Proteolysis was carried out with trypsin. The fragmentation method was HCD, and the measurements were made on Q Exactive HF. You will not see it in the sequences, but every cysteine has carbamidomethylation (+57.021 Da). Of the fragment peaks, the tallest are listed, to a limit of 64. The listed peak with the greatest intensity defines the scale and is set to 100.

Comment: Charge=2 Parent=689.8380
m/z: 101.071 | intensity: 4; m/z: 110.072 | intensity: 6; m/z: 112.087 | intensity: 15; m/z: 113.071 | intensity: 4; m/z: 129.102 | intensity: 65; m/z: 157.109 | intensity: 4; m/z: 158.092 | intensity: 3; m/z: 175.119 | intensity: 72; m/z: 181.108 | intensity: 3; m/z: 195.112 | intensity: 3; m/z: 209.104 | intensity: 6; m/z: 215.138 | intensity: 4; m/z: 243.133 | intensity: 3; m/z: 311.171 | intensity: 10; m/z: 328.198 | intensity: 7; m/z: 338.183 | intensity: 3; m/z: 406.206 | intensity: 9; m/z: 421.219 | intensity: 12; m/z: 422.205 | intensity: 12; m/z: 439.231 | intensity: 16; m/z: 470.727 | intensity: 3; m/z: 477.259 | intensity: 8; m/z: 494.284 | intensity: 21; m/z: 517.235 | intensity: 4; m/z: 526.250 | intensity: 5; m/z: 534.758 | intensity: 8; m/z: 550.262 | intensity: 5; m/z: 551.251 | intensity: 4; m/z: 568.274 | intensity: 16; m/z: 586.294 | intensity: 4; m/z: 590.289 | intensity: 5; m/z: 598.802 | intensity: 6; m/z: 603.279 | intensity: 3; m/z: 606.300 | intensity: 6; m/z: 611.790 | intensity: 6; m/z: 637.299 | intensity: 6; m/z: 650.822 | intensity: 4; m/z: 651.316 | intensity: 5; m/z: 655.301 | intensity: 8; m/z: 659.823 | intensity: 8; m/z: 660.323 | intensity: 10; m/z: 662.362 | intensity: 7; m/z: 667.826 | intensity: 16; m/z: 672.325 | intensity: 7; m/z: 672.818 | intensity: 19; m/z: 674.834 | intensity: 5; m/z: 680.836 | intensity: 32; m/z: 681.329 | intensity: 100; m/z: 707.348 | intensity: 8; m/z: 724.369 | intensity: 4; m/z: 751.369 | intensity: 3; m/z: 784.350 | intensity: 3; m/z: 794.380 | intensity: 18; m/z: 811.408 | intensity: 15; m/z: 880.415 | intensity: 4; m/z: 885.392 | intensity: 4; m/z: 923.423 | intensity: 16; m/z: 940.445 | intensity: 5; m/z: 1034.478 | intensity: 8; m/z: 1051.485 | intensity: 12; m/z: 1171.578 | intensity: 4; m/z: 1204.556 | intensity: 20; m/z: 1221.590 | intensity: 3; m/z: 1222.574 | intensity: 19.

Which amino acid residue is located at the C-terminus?
Arginine, i.e. R.

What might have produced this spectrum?
[-17.0265]-QAKQESTEYRR
Est. probability: 0.99

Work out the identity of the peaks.
y1 at 175.12, y3 at 494.28, y5 at 724.37, y6 at 811.41, y6++ at 406.21, y7 at 940.45, y7++ at 470.73, y8++ at 534.76, y9++ at 598.80, b3 at 311.17, b4 at 439.23, b5 at 568.27, b6 at 655.30, b8 at 885.39, b10 at 1204.56, y1-H2O at 157.11, y1-NH3 at 158.09, y3-NH3 at 477.26, y4-NH3 at 606.30, y5-NH3 at 707.35, y6-NH3 at 794.38, y7-NH3 at 923.42, y8-NH3 at 1051.49, y8-NH3++ at 526.25, y9-NH3++ at 590.29, b4-H2O at 421.22, b4-NH3 at 422.21, b5-H2O at 550.26, b5-NH3 at 551.25, b6-H2O at 637.30, prec-H2O++ at 680.84, prec-NH3++ at 681.33, AKQ internal at 328.20, imm(Q) at 101.07, imm(R-NH3) at 112.09

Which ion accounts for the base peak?
The peak at m/z 681.329 is assigned to prec-NH3++, which represents the whole peptide after loss of ammonia.

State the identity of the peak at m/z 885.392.
Peak at m/z 885.392, assigned b8: the first 8 residues (QAKQESTE), charge 1+.

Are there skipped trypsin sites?
2 missed: after K3 and R10.